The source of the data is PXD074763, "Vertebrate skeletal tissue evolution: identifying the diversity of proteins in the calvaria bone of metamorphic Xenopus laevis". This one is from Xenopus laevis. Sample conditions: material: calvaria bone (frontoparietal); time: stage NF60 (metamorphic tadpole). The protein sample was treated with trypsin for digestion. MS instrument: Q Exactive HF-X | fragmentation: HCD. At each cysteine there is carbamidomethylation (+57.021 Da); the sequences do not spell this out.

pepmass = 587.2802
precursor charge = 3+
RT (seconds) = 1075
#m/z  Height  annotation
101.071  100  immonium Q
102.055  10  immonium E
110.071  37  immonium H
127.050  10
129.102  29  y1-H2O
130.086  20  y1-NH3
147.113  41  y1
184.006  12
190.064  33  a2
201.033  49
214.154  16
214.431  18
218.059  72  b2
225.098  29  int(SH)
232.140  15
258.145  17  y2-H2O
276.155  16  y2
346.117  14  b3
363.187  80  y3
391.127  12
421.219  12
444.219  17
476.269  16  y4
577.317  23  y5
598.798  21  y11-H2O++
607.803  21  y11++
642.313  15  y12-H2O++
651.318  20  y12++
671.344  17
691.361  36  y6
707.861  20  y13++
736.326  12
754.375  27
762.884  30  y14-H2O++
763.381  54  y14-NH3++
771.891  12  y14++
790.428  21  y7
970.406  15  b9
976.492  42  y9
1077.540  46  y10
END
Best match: GCQLSHTGEVNTISEK, confident, 99%
Modifications: only the fixed ones | Monoisotopic mass: 1758.8207 Da | Measured neutral mass: 1758.819 Da